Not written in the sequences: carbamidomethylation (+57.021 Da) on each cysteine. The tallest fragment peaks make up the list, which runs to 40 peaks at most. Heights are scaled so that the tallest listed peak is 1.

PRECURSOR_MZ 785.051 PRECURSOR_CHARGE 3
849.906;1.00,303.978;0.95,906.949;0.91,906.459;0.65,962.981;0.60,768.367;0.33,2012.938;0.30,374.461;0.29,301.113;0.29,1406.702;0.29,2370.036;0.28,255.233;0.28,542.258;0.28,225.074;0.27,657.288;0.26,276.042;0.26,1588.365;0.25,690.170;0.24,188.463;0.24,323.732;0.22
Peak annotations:
768.367 y13++
849.906 y14++
906.459 y15++
962.981 y16++
301.113 b3
542.258 b5
Assignment: DGQQLIYTPFREDTETVGQR
ID confidence: strong
Elemental formula: C101H157N29O36
Explained intensity: 38%
Bond coverage: 5 of 19
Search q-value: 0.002
Order taken from the database: D1-Q3, T8-R20

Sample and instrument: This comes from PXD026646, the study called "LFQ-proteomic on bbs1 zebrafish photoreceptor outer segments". Organism: Danio rerio. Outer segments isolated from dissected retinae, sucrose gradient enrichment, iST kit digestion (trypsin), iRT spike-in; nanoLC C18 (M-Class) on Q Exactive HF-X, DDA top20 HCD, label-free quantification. Experimental condition: material: photoreceptor outer segments (retina); genotype: bbs1 knockout; time: adult, 5 months; extract: sucrose gradient enriched outer segments. Proteins were subjected to digestion with trypsin. The peptide ions were fragmented by HCD.